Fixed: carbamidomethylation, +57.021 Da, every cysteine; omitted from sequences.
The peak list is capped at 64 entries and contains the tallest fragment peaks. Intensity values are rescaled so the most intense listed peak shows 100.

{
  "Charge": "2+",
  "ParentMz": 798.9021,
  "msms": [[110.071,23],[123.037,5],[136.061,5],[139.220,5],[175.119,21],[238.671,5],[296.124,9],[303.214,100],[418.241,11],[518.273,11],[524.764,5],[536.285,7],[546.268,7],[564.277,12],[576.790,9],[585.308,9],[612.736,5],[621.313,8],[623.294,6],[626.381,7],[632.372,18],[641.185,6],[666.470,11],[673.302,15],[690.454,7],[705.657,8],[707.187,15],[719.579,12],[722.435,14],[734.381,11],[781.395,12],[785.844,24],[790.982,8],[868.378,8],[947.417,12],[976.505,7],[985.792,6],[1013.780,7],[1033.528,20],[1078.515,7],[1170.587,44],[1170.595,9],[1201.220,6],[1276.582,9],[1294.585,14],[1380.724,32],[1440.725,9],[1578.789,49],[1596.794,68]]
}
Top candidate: ESPLHGTQN[Deamidated]TIN[Deamidated]KR 80%; or ESPLHGTQ[Deamidated]NTIN[Deamidated]KR 20%
Source protein: Avidin (AVD, P02701); Observed mass: 1595.790 Da
Annotated peaks, taking the likeliest candidate: {"175.119": "y1 +R", "303.214": "y2 +K", "418.241": "y3 +N[Deamidated]", "632.372": "y5 +TI", "976.505": "y8 +TQN[Deamidated]", "1033.528": "y9 +G", "1170.587": "y10 +H", "1380.724": "y12 +PL", "734.381": "y13(2+) +S", "564.277": "b5", "1294.585": "b12", "576.790": "y10-H2O(2+)", "296.124": "b3-H2O", "546.268": "b5-H2O", "947.417": "b9-H2O", "1276.582": "b12-H2O", "536.285": "a5", "1596.794": "precursor", "110.071": "Imm-H"}

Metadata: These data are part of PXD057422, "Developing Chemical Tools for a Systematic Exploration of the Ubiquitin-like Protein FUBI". Origin (species): Homo sapiens. Sample details: strain: HEK293T; material: cell lysate pulldown; extract: neutravidin affinity pulldown. enzyme=trypsin. The measurements were made on Orbitrap Exploris 480. Note that fragments of known charge are reported as if singly charged.